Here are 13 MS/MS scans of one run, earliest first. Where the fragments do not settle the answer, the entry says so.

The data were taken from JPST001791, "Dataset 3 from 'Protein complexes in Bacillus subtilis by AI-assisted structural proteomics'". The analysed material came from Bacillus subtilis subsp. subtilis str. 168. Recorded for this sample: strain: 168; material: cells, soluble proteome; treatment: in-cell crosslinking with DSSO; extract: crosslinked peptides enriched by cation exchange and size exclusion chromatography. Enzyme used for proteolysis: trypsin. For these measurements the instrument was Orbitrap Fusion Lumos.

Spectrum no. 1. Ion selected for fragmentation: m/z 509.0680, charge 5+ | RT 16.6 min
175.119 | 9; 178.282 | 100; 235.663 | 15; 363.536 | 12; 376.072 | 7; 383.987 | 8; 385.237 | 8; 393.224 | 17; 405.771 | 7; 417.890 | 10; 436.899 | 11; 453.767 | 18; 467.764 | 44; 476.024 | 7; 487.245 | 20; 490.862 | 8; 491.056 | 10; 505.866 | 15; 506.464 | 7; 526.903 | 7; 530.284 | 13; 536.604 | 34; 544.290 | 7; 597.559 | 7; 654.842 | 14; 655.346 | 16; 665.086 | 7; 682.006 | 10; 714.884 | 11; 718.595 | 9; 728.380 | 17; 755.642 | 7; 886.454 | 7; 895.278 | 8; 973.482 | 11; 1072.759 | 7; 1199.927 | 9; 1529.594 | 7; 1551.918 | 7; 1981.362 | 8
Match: RNKVDAIHPGYGFLSENIHFAR, 99%
PTMs: none; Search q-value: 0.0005
Fragment matches:
b8^2+	467.764
y14^3+	536.604
y8^2+	487.245
b13^2+	728.380
y3	393.224
b12^2+ isotope	655.346
b12^2+	654.842
y4	530.284
b10^3+	363.536
b12^3+	436.899
y8	973.482
b11^3+	417.890
y18^3+	682.006
y1	175.119
y7	886.454

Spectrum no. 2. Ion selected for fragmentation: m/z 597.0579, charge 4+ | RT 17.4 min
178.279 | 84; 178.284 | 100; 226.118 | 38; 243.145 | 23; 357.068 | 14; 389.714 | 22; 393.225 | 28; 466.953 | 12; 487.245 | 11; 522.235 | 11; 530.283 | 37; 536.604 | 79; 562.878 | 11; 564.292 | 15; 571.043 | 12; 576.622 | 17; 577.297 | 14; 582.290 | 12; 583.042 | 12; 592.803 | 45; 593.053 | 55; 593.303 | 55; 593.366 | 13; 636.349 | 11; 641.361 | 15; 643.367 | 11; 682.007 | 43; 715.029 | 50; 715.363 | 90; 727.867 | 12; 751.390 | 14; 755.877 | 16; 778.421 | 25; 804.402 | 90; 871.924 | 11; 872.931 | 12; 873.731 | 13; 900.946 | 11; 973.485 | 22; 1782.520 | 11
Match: NKVDAIHPGYGFLSENIHFAR, 90%
PTMs: none; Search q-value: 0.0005
Fragment matches:
y19^3+ isotope	715.363
y14^2+	804.402
y14^3+	536.604
parent-17^4+ isotope	593.053
parent-17^4+ 2nd isotope	593.303
y19^3+	715.029
parent-17^4+	592.803
y18^3+	682.007
b2-17	226.118
y4	530.283
y3	393.225
b7	778.421
b2	243.145
y8	973.485
b7^2+	389.714
y13^2+	755.877
b6	641.361
y15^3+	582.290
y15^2+	872.931
int. PGYGF	522.235
y5	643.367
y8^2+	487.245
b16^2+	871.924

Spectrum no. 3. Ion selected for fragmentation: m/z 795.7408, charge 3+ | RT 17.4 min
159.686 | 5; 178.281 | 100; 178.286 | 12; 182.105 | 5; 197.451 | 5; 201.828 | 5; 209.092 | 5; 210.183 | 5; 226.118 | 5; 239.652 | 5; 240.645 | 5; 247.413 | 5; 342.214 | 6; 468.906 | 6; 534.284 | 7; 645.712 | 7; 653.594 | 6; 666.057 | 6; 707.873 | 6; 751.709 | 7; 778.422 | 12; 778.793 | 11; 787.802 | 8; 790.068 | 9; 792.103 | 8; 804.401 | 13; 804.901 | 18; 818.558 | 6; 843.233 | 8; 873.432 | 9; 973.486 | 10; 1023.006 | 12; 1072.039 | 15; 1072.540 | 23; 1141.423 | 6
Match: NKVDAIHPGYGFLSENIHFAR, 60%
Fragment matches:
y19^2+ isotope	1072.540
y14^2+ isotope	804.901
y19^2+	1072.039
y14^2+	804.401
b7	778.422
y8	973.486
parent-17^3+	790.068
b3	342.214
b2-17	226.118

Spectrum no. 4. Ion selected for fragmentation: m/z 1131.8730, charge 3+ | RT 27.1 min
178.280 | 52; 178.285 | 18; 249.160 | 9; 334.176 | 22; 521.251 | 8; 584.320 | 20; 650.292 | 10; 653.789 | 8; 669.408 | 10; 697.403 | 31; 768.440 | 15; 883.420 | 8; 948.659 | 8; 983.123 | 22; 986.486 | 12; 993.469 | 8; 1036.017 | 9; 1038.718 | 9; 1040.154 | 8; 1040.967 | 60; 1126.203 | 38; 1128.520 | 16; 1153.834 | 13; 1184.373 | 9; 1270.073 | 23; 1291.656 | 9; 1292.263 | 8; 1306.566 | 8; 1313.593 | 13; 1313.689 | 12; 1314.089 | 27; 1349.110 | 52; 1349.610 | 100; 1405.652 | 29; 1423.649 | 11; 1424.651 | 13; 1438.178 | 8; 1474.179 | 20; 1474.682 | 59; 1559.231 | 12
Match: YLGIHIASPVFDGAREEDVW(ox)ETLEEAGMSR, 90%
PTMs: oxidation on W20
Fragment matches:
y24^2+ isotope	1349.610
y18^2+	1040.967
y26^2+ isotope	1474.682
y24^2+	1349.110
parent-17^3+	1126.203
b6	697.403
y25^2+	1405.652
y23^2+ isotope	1314.089
y22^2+	1270.073
b3	334.176
b5	584.320
y26^2+	1474.179
b7	768.440
y23^2+	1313.593
y12 isotope	1424.651
y28^2+	1559.231
b12	1313.689
y12	1423.649
y6	650.292
a6	669.408
a2	249.160
y5	521.251
y11-18	1306.566
y11-18^2+	653.789
y9	993.469

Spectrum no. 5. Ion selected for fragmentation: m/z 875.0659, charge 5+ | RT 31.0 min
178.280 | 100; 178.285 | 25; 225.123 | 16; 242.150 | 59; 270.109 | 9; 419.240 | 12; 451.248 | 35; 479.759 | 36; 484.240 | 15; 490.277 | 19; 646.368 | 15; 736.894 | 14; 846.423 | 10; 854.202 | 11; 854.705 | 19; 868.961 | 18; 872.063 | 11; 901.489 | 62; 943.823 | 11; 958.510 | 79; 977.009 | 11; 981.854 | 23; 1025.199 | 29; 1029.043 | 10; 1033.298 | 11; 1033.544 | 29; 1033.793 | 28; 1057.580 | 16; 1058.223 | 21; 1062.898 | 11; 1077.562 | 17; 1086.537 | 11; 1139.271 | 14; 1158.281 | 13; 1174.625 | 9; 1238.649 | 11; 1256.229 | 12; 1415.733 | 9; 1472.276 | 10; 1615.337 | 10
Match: LQPGDTLPVYVQHNQNFKLPKDPETPIIMVGPGTGVAPFR, 60%
Fragment matches:
y10	958.510
y9	901.489
b2	242.150
y10^2+	479.759
y9^2+	451.248
y4	490.277
b2-17	225.123
y11	1057.580
int. PGDTL	484.240
y6	646.368
y3	419.240
int. PGD	270.109

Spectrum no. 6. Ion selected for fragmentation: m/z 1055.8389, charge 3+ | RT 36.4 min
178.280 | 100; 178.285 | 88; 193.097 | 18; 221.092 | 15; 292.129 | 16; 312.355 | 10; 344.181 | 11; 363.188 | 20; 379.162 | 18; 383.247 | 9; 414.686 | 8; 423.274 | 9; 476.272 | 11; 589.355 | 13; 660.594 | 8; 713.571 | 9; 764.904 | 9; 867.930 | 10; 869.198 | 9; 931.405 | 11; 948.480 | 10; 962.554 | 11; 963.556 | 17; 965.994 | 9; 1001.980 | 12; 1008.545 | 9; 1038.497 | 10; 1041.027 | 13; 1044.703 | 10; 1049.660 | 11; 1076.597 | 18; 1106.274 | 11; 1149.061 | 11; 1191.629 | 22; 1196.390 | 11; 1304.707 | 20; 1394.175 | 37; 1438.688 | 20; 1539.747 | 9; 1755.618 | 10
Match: GYASPYMVTDSDKM(ox)EAVLDNPYILITDK, 90%
PTMs: oxidation on M14; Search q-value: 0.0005
Fragment matches:
y24^2+	1394.175
y10	1191.629
y11	1304.707
y3	363.188
a2	193.097
y9	1076.597
b4	379.162
b3	292.129
b2	221.092
y18^2+	1041.027
y5	589.355
y4	476.272
b17^2+	931.405
y8	962.554
y20^2+	1149.061

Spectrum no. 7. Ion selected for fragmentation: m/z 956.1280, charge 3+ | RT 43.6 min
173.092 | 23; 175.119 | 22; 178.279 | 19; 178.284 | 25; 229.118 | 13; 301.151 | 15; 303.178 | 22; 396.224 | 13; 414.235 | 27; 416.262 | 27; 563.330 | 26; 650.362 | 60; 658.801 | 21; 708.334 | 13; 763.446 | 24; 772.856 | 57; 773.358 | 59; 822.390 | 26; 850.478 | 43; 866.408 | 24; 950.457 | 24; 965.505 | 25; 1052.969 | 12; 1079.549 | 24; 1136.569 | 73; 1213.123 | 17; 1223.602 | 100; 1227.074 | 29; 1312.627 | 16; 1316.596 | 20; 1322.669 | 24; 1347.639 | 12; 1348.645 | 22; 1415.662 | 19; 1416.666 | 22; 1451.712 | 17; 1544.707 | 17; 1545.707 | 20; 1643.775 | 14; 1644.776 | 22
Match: TAAGLFDVSHMGEVEVSGNDSLSFLQR, 99%
PTMs: none; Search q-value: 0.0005
Fragment matches:
y11	1223.602
y10	1136.569
y5	650.362
b15^2+ isotope	773.358
b15^2+	772.856
y7	850.478
y22^2+	1227.074
y3	416.262
b5	414.235
b16^2+	822.390
y4	563.330
y8	965.505
parent-17^3+	950.457
y6	763.446
y9	1079.549
y12	1322.669
b2	173.092
y2	303.178
b16 isotope	1644.776
y1	175.119
b14 isotope	1416.666
b13^2+	658.801
b15 isotope	1545.707
b13	1316.596
b14	1415.662
y13	1451.712
b15	1544.707
b4	301.151
b16	1643.775
b14^2+	708.334
int. EV	229.118
b5-18	396.224
y25^2+	1347.639

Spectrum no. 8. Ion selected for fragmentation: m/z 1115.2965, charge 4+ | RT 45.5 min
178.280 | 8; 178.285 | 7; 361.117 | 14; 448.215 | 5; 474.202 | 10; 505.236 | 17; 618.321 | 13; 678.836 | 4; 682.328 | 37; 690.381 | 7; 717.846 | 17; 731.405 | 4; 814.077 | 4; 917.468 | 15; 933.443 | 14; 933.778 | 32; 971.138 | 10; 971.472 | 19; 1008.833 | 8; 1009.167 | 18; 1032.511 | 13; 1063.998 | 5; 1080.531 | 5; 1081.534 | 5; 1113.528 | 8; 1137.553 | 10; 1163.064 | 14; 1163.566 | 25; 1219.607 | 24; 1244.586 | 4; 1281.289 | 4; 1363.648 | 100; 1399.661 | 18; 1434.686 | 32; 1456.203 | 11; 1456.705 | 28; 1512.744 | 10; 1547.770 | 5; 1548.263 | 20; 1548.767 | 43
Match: YPTSLKPFYMQPASDREDVVLC[+71.0371]ADLIAPEGYGEIIGGSER, 90%
Fragment matches:
y13	1363.648
b27^2+ isotope	1548.767
y13^2+	682.328
y14	1434.686
b24^3+ isotope	933.778
b25^2+ isotope	1456.705
b20^2+ isotope	1163.566
b21^2+	1219.607
b27^2+	1548.263
b25^3+ isotope	971.472
b24^2+	1399.661
b26^3+ isotope	1009.167
y14^2+	717.846
y5	505.236
y9	917.468
int. C[+71.0371]AD	361.117
b24^3+	933.443
b20^2+	1163.064
y6	618.321
b27^3+	1032.511
b25^2+	1456.203
b26^2+	1512.744
int. LC[+71.0371]AD	474.202
b25^3+	971.138
y11	1137.553
b19^2+	1113.528
b26^3+	1008.833
b6	690.381
y10 isotope	1081.534
y10	1080.531
y4	448.215
y15	1547.770
b18^2+	1063.998
y7	731.405
b11^2+	678.836

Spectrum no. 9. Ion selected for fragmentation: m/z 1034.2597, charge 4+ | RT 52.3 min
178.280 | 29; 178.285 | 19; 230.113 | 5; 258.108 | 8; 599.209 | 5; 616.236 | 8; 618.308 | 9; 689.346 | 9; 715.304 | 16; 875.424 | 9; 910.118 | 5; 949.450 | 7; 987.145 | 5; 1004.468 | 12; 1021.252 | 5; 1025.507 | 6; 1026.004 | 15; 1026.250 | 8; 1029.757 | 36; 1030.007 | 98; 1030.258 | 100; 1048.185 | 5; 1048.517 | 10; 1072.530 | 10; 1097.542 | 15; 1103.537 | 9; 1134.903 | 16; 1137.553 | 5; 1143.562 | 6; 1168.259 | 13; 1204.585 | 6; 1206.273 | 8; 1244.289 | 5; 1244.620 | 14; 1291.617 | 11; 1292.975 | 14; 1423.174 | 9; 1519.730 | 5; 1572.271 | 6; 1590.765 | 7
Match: QEFNNVLFALLAEKDEEPQAEKAEVSTVEWANDLEK, 90%
PTMs: none; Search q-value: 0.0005
Fragment matches:
parent-17^4+ isotope	1030.258
parent-17^4+	1030.007
parent-18^4+	1029.757
b6-17	715.304
y30^3+	1134.903
y34^3+	1292.975
y8	1004.468
y11	1291.617
y28^3+ isotope	1048.517
y19^2+	1072.530
y6	689.346
y7	875.424
y25^2+	1423.174
y9	1103.537
y5	618.308
b2	258.108
b5-17	616.236
y14	1590.765
y10	1204.585
a2	230.113
y13	1519.730
y28^3+	1048.185

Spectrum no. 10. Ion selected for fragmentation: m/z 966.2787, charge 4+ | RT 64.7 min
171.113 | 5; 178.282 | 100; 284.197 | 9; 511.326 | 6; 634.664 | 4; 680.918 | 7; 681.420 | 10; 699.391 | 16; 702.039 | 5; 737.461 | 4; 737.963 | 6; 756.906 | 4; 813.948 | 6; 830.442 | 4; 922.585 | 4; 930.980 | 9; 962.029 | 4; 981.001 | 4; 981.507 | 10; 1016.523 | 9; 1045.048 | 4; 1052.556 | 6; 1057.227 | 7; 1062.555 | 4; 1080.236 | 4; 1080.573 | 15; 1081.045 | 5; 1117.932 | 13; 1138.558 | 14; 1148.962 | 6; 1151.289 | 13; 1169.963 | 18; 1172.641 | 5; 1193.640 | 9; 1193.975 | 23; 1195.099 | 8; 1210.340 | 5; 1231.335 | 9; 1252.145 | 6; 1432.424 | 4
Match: VAIAGVIAARPDIIILDEATSM(ox)LDPIGREEVLETVR, 90%
PTMs: oxidation on M22; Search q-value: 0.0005
Fragment matches:
y33^3+ isotope	1193.975
y32^3+	1169.963
y12^2+	699.391
y20^2+	1138.558
y30^3+	1117.932
b14^2+ isotope	681.420
b3	284.197
y18^2+	1016.523
y33^3+	1193.640
y34^3+	1231.335
y21^2+	1195.099
b14^2+	680.918
b6	511.326
b15^2+ isotope	737.963
y19^2+	1081.045
b2	171.113
b10	922.585
b15^2+	737.461
y29^3+	1080.236
y17^2+	981.001
y13^2+	756.906
parent-17^4+	962.029

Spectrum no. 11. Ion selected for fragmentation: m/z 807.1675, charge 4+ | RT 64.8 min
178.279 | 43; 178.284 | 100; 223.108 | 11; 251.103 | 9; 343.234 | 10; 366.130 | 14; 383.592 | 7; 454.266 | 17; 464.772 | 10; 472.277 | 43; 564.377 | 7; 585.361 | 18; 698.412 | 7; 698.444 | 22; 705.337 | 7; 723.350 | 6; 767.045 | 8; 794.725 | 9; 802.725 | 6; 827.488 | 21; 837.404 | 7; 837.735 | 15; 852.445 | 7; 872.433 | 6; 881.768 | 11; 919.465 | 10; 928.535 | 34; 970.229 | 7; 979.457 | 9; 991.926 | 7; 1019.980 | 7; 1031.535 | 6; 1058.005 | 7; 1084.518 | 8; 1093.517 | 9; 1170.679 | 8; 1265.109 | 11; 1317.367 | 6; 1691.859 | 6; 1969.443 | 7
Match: SYDFAQSVATDEVLKSDTVGAITEILEPVK, 90%
PTMs: none; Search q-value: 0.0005
Fragment matches:
y4	472.277
y8	928.535
y6	698.444
y7	827.488
y5	585.361
y4-18	454.266
b3	366.130
a2	223.108
y8^2+	464.772
y3	343.234
b18^2+	979.457
b2	251.103
b19-18^2+	1019.980

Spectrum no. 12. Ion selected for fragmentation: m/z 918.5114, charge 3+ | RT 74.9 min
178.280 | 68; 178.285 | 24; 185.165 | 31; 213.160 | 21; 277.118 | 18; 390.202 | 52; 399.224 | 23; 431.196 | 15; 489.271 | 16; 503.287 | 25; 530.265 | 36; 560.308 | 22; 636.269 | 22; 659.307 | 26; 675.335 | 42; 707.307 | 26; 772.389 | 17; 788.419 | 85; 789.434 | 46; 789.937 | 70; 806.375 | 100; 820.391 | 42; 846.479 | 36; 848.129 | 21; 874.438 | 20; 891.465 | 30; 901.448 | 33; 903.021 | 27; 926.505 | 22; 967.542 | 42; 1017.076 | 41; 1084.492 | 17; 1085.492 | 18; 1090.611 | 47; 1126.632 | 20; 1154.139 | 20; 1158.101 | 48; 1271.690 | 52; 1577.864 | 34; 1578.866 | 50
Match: LVSFGAFVEILPGVEGLVHISQISNK, 60%
Fragment matches:
y15 isotope	1578.866
y15	1577.864
a2	185.165
y8	926.505
b2	213.160
y22^2+	1154.139

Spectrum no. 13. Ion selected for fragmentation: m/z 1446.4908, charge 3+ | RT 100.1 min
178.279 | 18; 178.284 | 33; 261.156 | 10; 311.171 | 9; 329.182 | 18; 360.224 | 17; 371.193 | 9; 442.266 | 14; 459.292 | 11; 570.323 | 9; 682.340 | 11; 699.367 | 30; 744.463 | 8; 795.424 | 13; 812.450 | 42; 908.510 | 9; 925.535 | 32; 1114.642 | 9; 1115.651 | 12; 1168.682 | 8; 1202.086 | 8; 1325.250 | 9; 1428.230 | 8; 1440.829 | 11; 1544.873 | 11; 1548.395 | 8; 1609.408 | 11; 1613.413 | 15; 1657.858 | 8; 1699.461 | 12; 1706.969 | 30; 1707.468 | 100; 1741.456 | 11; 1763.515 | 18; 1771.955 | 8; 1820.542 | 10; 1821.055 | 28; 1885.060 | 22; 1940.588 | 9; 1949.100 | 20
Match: ITNIQEILPVLEQVVQQGKPLLLIAEDVEGEALATLVVNK, 90%
PTMs: none; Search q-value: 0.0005
Fragment matches:
y32^2+ isotope	1707.468
b7	812.450
b8	925.535
y32^2+	1706.969
b6	699.367
y33^2+	1763.515
b3	329.182
y3	360.224
b4	442.266
b7-17	795.424
y11 isotope	1115.651
b6-17	682.340
y4	459.292
y2	261.156
int. IQE	371.193
b8-17	908.510
b5	570.323
y11	1114.642
b3-18	311.171
y16	1657.858
y7	744.463